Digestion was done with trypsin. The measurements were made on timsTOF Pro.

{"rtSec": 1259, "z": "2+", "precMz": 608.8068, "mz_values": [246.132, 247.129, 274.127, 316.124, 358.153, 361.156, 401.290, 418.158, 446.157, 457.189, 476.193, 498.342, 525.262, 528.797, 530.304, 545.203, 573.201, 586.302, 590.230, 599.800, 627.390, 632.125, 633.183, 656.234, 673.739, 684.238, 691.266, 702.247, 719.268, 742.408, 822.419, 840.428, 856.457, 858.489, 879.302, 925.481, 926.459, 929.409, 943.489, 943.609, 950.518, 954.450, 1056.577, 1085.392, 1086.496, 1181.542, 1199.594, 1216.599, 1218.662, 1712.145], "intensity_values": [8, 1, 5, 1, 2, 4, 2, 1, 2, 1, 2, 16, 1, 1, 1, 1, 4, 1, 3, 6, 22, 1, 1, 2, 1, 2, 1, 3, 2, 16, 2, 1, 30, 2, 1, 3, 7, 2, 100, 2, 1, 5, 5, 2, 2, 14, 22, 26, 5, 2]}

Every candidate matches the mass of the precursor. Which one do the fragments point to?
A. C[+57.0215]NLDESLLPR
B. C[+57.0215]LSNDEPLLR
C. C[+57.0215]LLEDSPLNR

Option B: C[+57.0215]LSNDEPLLR.

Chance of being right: 99%
Annotation: a2 = 246.132 | b2 = 274.127 | b3 = 361.156 | y3 = 401.290 | int. SNDE = 446.157 | b4-H2O = 457.189 | y4 = 498.342 | y9^2 = 528.797 | b5-NH3 = 573.201 | b5 = 590.230 | precursor-H2O^2 = 599.800 | y5 = 627.390 | b6-NH3 = 702.247 | b6 = 719.268 | y6 = 742.408 | y7 = 856.457 | y8-H2O = 925.481 | y8-NH3 = 926.459 | b8 = 929.409 | y8 = 943.489 | y9 = 1056.577 | precursor = 1216.599